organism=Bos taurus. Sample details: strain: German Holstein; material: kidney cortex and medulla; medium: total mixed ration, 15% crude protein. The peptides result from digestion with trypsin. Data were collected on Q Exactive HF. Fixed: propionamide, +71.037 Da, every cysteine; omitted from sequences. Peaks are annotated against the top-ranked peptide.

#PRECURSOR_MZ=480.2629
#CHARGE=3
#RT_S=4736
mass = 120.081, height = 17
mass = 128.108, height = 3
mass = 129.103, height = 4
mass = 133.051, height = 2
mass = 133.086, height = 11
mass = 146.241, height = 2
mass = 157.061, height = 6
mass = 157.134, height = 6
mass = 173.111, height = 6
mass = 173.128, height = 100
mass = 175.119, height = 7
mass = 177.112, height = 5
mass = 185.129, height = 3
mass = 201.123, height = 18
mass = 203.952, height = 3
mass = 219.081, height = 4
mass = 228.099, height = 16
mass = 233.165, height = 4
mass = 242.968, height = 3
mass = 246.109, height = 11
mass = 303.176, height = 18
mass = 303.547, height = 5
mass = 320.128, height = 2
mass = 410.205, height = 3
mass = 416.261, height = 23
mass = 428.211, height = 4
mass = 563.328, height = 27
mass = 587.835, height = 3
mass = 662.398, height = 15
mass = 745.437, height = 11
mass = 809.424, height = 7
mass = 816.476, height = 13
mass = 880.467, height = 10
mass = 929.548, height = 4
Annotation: 175.119: y1 +R, 303.176: y3 +GA, 416.261: y4 +L, 563.328: y5 +F, 662.398: y6 +V, 809.424: y7 +M(+15.99), 880.467: y8 +A, 201.123: b2 +SI, 745.437: y7-CH4SO, 929.548: y9-CH4SO, 428.211: b5-H2O, 173.128: a2, 157.134: int(AL-CO), 185.129: int(AL), 219.081: int(AM(+15.99)), 228.099: int(SSA-H2O), 246.109: int(SSA), 120.081: F immonium
ID: SISSALAM(+15.99)VFLGAR
Confidence: high, 99%
Mods: oxidation on M8
Error: +1.3 ppm
Share of listed intensity explained: 80%
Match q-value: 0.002
Protein: Leukocyte elastase inhibitor (SERPINB1, Q1JPB0)
Position in protein: 34-47
Organism: Bos taurus
Precursor neutral mass: 1437.767 Da